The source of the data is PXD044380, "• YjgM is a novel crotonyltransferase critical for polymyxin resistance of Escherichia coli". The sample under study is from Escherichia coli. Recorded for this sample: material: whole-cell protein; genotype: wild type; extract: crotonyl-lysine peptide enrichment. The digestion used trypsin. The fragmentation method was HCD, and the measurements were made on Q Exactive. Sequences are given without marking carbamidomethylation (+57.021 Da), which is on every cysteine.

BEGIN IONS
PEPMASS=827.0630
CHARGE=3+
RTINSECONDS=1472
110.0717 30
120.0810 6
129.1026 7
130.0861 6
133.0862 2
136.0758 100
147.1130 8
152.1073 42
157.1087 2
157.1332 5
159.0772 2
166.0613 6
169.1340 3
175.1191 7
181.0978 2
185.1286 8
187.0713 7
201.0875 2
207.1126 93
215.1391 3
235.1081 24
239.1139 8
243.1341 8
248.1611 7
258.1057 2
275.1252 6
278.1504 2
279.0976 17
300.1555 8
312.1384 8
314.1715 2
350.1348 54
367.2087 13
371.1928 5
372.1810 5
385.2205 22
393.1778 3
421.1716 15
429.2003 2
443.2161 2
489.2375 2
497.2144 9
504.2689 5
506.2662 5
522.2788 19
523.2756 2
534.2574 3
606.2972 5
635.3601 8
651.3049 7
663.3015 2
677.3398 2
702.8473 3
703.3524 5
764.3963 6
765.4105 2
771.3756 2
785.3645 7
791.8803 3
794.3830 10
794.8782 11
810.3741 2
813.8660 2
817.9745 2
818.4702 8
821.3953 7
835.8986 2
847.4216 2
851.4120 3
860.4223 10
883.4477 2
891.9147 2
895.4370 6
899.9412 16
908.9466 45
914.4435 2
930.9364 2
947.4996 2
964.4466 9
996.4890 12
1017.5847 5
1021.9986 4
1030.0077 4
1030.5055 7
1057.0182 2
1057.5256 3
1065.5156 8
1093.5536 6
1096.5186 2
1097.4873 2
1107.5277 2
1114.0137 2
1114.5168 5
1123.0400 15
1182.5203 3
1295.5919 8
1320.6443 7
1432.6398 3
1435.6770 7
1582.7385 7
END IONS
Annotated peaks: y1 +K = 147.1130 | y2 +T = 248.1611 | y3 +H = 385.2205 | y4 +H = 522.2788 | y5 +I = 635.3601 | y6 +E = 764.3963 | y7 +M = 895.4370 | y8 +T = 996.4890 | y12++ = 791.8803 | y13++ +H = 860.4223 | y14++ +P = 908.9466 | y16++ +LE = 1030.0077 | y17++ +A = 1065.5156 | y18++ +D = 1123.0400 | b2 +AY = 235.1081 | b3 +D = 350.1348 | b4 +A = 421.1716 | b5 +L = 534.2574 | b6 +E = 663.3015 | y1-H2O = 129.1026 | y1-NH3 = 130.0861 | y3-H2O = 367.2087 | y4-H2O = 504.2689 | y9-NH3 = 1107.5277 | y13-H2O++ = 851.4120 | y14-H2O++ = 899.9412 | y15-H2O++ = 964.4466 | y17-NH3++ = 1057.0182 | y18-NH3++ = 1114.5168 | a2 = 207.1126 | a4 = 393.1778 | prec-NH3+++ = 821.3953 | int(AL-CO) = 157.1332 | int(DA-CO) = 159.0772 | int(AL) = 185.1286 | int(DA) = 187.0713 | int(LE-CO) = 215.1391 | int(HT) = 239.1139 | int(LE) = 243.1341 | int(HH) = 275.1252 | int(YD) = 279.0976 | int(DAL) = 300.1555 | int(ALE) = 314.1715 | int(DALE) = 429.2003 | int(PHFD) = 497.2144 | Imm-H = 110.0717 | Imm-F = 120.0810 | Imm-Y = 136.0758 | y16++ iso1 = 1030.5055 | y17-NH3++ iso1 = 1057.5256
Match: AYDALEPHFDK(cr)QTMEIHHTK
Conf.: 0.90
Error: +1.4 ppm | Explained intensity: 74% | Bonds covered: 15 of 19 | Protein: Superoxide dismutase [Mn] (sodA, P66828)